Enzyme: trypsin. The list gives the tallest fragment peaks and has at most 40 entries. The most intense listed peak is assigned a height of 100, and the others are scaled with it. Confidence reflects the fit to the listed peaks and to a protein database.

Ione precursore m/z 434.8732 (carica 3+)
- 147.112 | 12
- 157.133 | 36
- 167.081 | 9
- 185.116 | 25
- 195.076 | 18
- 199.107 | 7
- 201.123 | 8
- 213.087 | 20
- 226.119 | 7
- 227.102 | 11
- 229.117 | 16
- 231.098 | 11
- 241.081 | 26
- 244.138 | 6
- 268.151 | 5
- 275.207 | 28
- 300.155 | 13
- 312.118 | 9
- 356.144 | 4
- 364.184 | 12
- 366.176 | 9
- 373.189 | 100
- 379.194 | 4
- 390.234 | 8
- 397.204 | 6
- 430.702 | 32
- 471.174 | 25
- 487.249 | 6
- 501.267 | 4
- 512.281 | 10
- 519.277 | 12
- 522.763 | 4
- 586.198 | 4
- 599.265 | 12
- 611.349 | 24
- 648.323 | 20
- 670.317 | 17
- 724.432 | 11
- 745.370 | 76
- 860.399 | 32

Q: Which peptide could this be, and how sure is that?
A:
- EEAIDPEEDKK | firm

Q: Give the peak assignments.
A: 373.189 y6++, 745.370 y6, 860.399 y7, 430.702 y7++, 275.207 y2, 241.081 b2-H2O, 471.174 internal DPEE, 648.323 y5, 213.087 internal DP, 229.117 internal ID, 300.155 internal AID, 147.112 y1, 519.277 y4, 599.265 internal PEEDK, 364.184 y6-H2O++, 231.098 a2, 227.102 internal PE, 312.118 b3-H2O, 201.123 internal ID-CO, 390.234 y3, 199.107 internal PE-CO, 487.249 y8++, 522.763 y9++, 501.267 y4-H2O, 356.144 internal PEE

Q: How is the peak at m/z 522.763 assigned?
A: The m/z 522.763 peak is y9++, meaning the last 9 residues (AIDPEEDKK), charge 2+.